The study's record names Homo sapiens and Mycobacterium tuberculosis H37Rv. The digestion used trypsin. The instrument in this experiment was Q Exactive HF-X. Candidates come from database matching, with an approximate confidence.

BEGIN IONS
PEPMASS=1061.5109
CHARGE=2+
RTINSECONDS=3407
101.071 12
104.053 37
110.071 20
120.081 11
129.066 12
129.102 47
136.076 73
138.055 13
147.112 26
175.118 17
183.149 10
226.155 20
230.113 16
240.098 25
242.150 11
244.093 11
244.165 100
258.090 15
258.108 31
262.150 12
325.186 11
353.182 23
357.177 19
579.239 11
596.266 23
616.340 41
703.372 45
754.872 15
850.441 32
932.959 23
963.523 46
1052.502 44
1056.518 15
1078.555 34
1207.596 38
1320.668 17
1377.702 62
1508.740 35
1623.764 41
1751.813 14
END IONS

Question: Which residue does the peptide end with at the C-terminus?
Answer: The residue is arginine (R).

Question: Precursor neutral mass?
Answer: That works out to 2121.007 Da: (m/z − 1.00728) × 2.

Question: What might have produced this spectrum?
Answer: EQLQDMGLEDLFSPEKSR (99%)

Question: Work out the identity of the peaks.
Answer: 101.071 -> immonium Q, 104.053 -> immonium M, 120.081 -> immonium F, 175.118 -> y(1), 230.113 -> a(2), 240.098 -> b(2)-H2O, 242.150 -> internal-QL, 244.093 -> internal-QD, 258.108 -> b(2), 262.150 -> y(2), 353.182 -> b(3)-H2O, 357.177 -> internal-LQD, 596.266 -> b(5)-H2O, 616.340 -> y(5), 703.372 -> y(6), 754.872 -> y(13)²⁺, 850.441 -> y(7), 932.959 -> y(16)²⁺, 963.523 -> y(8), 1052.502 -> precursor-H2O²⁺, 1078.555 -> y(9), 1207.596 -> y(10), 1320.668 -> y(11), 1377.702 -> y(12), 1508.740 -> y(13), 1623.764 -> y(14), 1751.813 -> y(15)

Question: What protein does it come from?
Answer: Antithrombin-III (SERPINC1, P41361, Bos taurus), residues 366 to 383.